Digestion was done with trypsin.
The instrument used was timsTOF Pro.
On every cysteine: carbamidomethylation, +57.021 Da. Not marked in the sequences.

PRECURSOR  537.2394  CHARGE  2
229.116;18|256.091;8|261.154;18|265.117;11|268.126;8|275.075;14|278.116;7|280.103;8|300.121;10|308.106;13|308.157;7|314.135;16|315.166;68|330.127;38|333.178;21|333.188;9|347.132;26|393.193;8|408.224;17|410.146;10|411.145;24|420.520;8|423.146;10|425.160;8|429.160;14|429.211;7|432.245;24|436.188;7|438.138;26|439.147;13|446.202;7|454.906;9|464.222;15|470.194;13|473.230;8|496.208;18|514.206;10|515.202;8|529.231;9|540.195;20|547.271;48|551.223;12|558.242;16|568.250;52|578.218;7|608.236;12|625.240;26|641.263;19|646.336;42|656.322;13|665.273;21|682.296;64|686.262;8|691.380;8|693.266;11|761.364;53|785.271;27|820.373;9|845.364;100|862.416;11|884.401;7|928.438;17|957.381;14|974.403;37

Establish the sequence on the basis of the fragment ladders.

A precursor at m/z 537.2394 with charge 2+ means a neutral mass of 1072.464 Da.

y series, reading in from the C-terminus, initial value water plus a proton (19.018):
y2 261.154: +242.136 = tentatively E + L/I, or K + N, order unknown
y3 408.224: +147.070 = F
y4 568.250: +160.026 = C(+57.02)
y5 682.296: +114.046 = N
y6 845.364: +163.068 = Y
y7 974.403: +129.039 = E
From the last y ion to the intact peptide (MH+): 99.07 = V

Partial sequence: VEYNCF{242.136}.

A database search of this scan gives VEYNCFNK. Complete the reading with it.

NK weighs 242.138, for the gap of 242.136.
Whole peptide: calculated 1072.465 Da, measured 1072.464.

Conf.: 99%
Fragment annotation:
261.154 y_2
408.224 y_3
568.250 y_4
682.296 y_5
845.364 y_6
974.403 y_7
229.116 b_2
551.223 y_4-NH3
665.273 y_5-NH3
957.381 y_7-NH3